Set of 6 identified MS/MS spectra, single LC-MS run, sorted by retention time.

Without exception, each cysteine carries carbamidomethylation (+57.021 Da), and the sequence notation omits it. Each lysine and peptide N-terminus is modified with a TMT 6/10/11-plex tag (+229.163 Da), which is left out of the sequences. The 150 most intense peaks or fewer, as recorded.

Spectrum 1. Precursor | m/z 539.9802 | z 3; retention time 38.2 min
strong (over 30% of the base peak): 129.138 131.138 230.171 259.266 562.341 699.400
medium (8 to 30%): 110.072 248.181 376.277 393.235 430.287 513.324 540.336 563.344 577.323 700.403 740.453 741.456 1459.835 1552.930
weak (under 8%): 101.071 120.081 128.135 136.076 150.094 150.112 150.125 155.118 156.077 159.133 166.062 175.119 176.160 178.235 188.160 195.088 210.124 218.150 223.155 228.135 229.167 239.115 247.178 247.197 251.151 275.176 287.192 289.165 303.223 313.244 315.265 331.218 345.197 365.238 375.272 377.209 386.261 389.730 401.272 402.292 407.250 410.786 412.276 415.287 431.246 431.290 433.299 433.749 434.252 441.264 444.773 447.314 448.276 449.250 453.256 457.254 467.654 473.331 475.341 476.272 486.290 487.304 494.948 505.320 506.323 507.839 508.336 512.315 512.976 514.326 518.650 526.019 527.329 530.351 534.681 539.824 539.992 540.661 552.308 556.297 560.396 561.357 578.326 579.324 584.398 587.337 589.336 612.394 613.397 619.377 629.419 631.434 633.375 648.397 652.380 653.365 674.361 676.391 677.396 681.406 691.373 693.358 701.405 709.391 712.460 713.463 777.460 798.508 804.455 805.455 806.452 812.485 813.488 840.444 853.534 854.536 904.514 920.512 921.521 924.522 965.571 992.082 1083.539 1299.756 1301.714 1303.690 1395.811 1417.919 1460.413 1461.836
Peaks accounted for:
Imm-Q: 101.071
Imm-H: 110.072
tag reporter: 128.135
tag reporter: 129.138
tag reporter: 131.138
cleaved tag: 230.171
a1: 303.223
b1: 331.218
y1: 376.277
a2: 402.292
b2-H2O: 412.276
b2: 430.287
b2 isotope: 431.290
y2-H2O: 487.304
y2: 505.320
y2 isotope: 506.323
b3-CH4SO: 513.324
b3-CH4SO isotope: 514.326
y3: 562.341
y3 isotope: 563.344
b3: 577.323
b3 isotope: 578.326
b3 2nd isotope: 579.324
b4-CH4SO: 612.394
b4-CH4SO isotope: 613.397
a4: 648.397
b4: 676.391
b4 isotope: 677.396
y4: 699.400
y4 isotope: 700.403
y4 2nd isotope: 701.405
b5-CH4SO: 740.453
b5-CH4SO isotope: 741.456
b5: 804.455
b5 isotope: 805.455
b5 2nd isotope: 806.452
y5: 812.485
y5 isotope: 813.488
b6-CH4SO: 853.534
b6-CH4SO isotope: 854.536
Peptide call: TVM(ox)VQLHGEK selected as M+2
Confidence: 99%
PTMs: oxidation on M3
Matched intensity: 54%
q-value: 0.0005

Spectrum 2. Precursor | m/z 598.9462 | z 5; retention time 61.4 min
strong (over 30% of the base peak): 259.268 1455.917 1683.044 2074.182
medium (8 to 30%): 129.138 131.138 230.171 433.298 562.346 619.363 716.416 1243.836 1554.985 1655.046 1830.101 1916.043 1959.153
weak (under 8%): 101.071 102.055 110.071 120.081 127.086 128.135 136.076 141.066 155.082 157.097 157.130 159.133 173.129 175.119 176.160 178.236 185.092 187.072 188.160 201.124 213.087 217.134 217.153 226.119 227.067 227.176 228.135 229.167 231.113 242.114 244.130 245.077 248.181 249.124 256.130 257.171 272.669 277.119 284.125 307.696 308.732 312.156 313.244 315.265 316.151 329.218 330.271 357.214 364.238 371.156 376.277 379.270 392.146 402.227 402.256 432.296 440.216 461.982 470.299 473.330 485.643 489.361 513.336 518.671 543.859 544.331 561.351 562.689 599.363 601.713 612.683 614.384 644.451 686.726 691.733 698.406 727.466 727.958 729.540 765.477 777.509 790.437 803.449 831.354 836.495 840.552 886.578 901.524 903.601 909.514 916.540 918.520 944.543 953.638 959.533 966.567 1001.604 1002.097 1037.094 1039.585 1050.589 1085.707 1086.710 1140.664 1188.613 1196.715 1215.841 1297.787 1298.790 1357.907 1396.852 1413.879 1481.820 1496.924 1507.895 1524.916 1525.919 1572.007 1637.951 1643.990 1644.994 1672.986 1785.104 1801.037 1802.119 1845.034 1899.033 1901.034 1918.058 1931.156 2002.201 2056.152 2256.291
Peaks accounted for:
Imm-Q: 101.071
Imm-E: 102.055
Imm-F: 120.081
int. PG-CO: 127.086
tag reporter: 128.135
tag reporter: 129.138
tag reporter: 131.138
int. PG: 155.082
int. SP-CO: 157.097
int. IS-CO: 173.129
int. SP: 185.092
int. GE: 187.072
int. IS: 201.124
int. PD: 213.087
y2^2+: 217.153
int. ED-H2O: 227.067
int. VQ: 228.135
cleaved tag: 230.171
int. SPG: 242.114
int. ED: 245.077
int. FE-CO: 249.124
y3-H2O^2+: 272.669
int. FE: 277.119
int. PGE: 284.125
int. PDV: 312.156
int. DIS: 316.151
int. SPGE: 371.156
y1: 376.277
b3^2+: 379.270
int. FED: 392.146
y6^2+: 402.227
y2: 433.298
int. PDVQ: 440.216
y3-H2O: 544.331
y3: 562.346
y4: 619.363
b2: 644.451
y5-H2O: 698.406
y5: 716.416
a3: 729.540
y6: 803.449
b4: 886.578
y7: 916.540
a5: 1215.841
b5: 1243.836
b7: 1455.917
b8: 1554.985
a9: 1655.046
b9: 1683.044
a10: 1802.119
b10: 1830.101
a11: 1931.156
b11: 1959.153
b12: 2074.182
b14-H2O: 2256.291
Peptide call: GKLEKPDVQFEDISPGEGK selected as M+1
Confidence: 99%
PTMs: only the fixed ones
Matched intensity: 72%
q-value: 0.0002

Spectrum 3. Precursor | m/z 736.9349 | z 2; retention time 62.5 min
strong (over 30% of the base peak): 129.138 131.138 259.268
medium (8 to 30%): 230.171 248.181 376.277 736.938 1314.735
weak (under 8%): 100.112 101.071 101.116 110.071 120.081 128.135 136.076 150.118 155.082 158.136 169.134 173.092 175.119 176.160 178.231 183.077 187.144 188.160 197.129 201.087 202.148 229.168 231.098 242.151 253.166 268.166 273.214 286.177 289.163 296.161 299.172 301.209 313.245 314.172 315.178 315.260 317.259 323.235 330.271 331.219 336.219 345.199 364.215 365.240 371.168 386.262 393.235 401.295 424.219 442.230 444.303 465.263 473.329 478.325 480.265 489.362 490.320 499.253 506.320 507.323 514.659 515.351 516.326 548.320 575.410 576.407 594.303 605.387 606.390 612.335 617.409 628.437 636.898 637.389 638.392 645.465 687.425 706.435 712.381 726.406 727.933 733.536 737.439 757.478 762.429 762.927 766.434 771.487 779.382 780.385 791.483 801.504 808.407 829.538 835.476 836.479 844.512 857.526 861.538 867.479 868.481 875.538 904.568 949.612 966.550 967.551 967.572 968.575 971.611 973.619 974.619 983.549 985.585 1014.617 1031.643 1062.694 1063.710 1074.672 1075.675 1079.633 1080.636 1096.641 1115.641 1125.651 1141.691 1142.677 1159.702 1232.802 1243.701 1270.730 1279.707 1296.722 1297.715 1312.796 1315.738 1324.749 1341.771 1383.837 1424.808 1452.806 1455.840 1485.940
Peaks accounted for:
Imm-F: 120.081
tag reporter: 128.135
tag reporter: 129.138
tag reporter: 131.138
Imm-Y: 136.076
cleaved tag: 230.171
a1: 365.240
y1: 376.277
b1: 393.235
a2: 478.325
y2: 490.320
b2: 506.320
b2 isotope: 507.323
b3: 605.387
b3 isotope: 606.390
y3: 637.389
y3 isotope: 638.392
b4: 706.435
y4: 766.434
b5: 835.476
b5 isotope: 836.479
y5: 867.479
y5 isotope: 868.481
y6: 966.550
y6 isotope: 967.551
y7: 1079.633
y7 isotope: 1080.636
Peptide call: YIVTEFNK selected as M+1
Confidence: 90%
PTMs: only the fixed ones
Matched intensity: 33%
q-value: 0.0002

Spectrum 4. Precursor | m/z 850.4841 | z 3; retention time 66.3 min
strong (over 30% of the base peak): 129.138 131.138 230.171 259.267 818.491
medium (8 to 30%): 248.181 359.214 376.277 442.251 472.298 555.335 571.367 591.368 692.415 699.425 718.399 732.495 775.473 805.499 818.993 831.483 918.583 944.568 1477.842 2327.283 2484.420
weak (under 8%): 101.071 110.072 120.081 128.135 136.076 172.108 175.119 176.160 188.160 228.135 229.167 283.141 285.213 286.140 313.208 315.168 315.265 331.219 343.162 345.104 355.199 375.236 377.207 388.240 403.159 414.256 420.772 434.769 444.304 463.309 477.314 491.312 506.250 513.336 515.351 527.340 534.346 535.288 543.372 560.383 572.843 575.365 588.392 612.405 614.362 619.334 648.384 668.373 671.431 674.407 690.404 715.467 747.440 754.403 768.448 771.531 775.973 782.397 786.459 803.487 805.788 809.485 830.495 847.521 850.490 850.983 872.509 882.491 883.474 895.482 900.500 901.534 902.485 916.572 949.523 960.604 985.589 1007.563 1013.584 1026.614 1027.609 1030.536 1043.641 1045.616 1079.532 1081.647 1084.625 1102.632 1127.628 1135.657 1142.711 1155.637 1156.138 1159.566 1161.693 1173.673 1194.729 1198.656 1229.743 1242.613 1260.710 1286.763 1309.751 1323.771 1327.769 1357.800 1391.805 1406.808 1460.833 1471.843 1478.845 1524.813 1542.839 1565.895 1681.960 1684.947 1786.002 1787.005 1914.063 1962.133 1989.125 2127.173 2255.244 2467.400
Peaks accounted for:
Imm-Q: 101.071
tag reporter: 128.135
tag reporter: 129.138
tag reporter: 131.138
cleaved tag: 230.171
a1: 331.219
b1: 359.214
y1: 376.277
a2: 444.304
b2: 472.298
y2-NH3: 515.351
a3: 543.372
b3: 571.367
a4: 671.431
b4: 699.425
y4-NH3: 715.467
y4: 732.495
b5-H2O: 768.448
b5: 786.459
y5-NH3: 830.495
y5: 847.521
a6: 872.509
b6-H2O: 882.491
b6-NH3: 883.474
b6: 900.500
y6: 960.604
a7: 985.589
b7: 1013.584
y7-CH4SO: 1043.641
b8: 1127.628
y8-CH4SO: 1142.711
b9: 1198.656
y9-CH4SO: 1229.743
y10-CH4SO: 1286.763
y11-CH4SO: 1357.800
y12-CH4SO: 1471.843
y15-CH4SO: 1786.002
y15-CH4SO isotope: 1787.005
y16-CH4SO: 1914.063
Peptide call: ELVQSNLNAGSVM(ox)LDSLRK selected as M+1
Confidence: 98%
PTMs: oxidation on M13
Matched intensity: 33%
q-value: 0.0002

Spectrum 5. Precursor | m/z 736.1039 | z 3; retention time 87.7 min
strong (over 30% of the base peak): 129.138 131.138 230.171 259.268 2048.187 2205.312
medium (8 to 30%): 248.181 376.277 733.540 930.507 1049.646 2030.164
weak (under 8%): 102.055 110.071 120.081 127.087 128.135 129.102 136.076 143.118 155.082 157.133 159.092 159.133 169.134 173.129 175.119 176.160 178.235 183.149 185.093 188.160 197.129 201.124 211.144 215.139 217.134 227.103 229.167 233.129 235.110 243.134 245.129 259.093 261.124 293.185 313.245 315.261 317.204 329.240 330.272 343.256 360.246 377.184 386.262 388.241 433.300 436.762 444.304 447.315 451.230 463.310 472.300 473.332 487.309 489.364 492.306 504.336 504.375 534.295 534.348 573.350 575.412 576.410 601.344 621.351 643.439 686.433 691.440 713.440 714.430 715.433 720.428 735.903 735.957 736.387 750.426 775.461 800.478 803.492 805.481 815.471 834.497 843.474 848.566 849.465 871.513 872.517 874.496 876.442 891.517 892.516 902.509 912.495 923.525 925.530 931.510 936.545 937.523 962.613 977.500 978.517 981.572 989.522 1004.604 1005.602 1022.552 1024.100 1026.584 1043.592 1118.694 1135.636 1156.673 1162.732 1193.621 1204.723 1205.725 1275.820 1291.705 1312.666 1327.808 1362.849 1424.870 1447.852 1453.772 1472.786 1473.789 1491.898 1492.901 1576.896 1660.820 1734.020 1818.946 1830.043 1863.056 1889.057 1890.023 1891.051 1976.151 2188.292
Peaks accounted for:
Imm-E: 102.055
tag reporter: 128.135
tag reporter: 129.138
tag reporter: 131.138
cleaved tag: 230.171
a1: 315.261
b1: 343.256
y1: 376.277
a2: 444.304
b2: 472.300
a3: 573.350
b3: 601.344
a4: 686.433
b4: 714.430
b4 isotope: 715.433
y2: 733.540
b5: 843.474
y3: 848.566
a6: 902.509
b6-H2O: 912.495
y12-NH3^2+: 923.525
b6: 930.507
b6 isotope: 931.510
y4: 962.613
b7: 1043.592
y5: 1049.646
b8: 1156.673
y6: 1162.732
y7: 1275.820
y8: 1362.849
b11: 1472.786
b11 isotope: 1473.789
y9: 1491.898
y9 isotope: 1492.901
y11: 1734.020
b12: 1830.043
y12: 1863.056
p: 2205.312
Peptide call: IEELESILSNDKK selected as M+1
Confidence: 99%
PTMs: only the fixed ones
Matched intensity: 49%
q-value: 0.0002

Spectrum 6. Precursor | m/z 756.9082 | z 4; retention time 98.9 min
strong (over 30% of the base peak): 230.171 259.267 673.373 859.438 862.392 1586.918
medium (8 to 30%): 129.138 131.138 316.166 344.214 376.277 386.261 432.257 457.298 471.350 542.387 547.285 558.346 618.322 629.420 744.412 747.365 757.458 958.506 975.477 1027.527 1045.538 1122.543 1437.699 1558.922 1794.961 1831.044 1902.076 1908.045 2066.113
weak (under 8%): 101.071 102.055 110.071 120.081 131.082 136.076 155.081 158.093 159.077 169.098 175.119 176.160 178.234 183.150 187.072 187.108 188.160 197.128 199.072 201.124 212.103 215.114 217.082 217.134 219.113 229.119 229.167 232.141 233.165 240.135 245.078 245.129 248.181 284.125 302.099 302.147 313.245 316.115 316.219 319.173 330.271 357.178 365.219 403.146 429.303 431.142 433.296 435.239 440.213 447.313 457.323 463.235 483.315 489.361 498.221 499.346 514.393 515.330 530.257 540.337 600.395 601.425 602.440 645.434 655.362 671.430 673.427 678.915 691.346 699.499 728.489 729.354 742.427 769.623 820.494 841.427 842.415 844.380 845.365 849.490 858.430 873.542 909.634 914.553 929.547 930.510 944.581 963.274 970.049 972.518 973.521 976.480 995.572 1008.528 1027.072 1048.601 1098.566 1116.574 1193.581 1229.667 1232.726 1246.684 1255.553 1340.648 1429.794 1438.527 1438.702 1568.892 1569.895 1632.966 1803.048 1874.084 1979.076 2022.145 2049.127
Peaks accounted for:
Imm-E: 102.055
Imm-F: 120.081
tag reporter: 129.138
int. SA-CO: 131.082
tag reporter: 131.138
y1-NH3: 158.093
int. SA: 159.077
int. VS-H2O: 169.098
y1: 175.119
int. DA: 187.072
int. VS: 187.108
int. TD-H2O: 199.072
int. IS: 201.124
y2-NH3: 215.114
int. TD: 217.082
int. PF-CO: 217.134
int. FA: 219.113
int. ID: 229.119
cleaved tag: 230.171
y2: 232.141
int. DE: 245.078
int. PF: 245.129
int. DAD: 302.099
y3-NH3: 302.147
int. DEA: 316.115
int. PFA: 316.166
a1: 316.219
y3: 319.173
b1: 344.214
int. TDAD: 403.146
a2: 429.303
int. DEAD: 431.142
y4: 432.257
b2: 457.298
int. PFAF: 463.235
int. LK: 471.350
y5-NH3: 530.257
b3-H2O: 540.337
int. ALK: 542.387
y5: 547.285
b3: 558.346
y6: 618.322
int. SALK: 629.420
b4-H2O: 655.362
b4: 673.373
int. KPFA: 673.427
int. PFAFID: 691.346
y7-H2O: 729.354
b5: 744.412
y7: 747.365
b6-H2O: 841.427
b6-NH3: 842.415
y8-H2O: 844.380
y8-NH3: 845.365
b6: 859.438
y8: 862.392
a7: 930.510
b7: 958.506
y9: 975.477
y9 isotope: 976.480
b8-H2O: 1027.527
b8: 1045.538
b9-H2O: 1098.566
b9: 1116.574
y10: 1122.543
y11: 1193.581
b10: 1229.667
y12: 1340.648
y13: 1437.699
y13 isotope: 1438.702
a11: 1558.922
b11: 1586.918
y14: 1794.961
a13: 1803.048
b13: 1831.044
a14: 1874.084
b14: 1902.076
y15: 1908.045
y16: 1979.076
y17: 2066.113
Peptide call: NLTDADVSALKPFAFIDEADISGR selected as M+1
Confidence: 99%
PTMs: only the fixed ones
Matched intensity: 78%
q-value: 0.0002

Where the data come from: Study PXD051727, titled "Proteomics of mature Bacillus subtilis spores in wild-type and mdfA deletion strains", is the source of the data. Organism: Bacillus subtilis PY79. Experimental condition: strain: PY79; material: mature spores; extract: high pH reversed-phase peptide fraction; fraction: 5. The enzyme used for digestion was trypsin. The mass spectrometer was Orbitrap Fusion.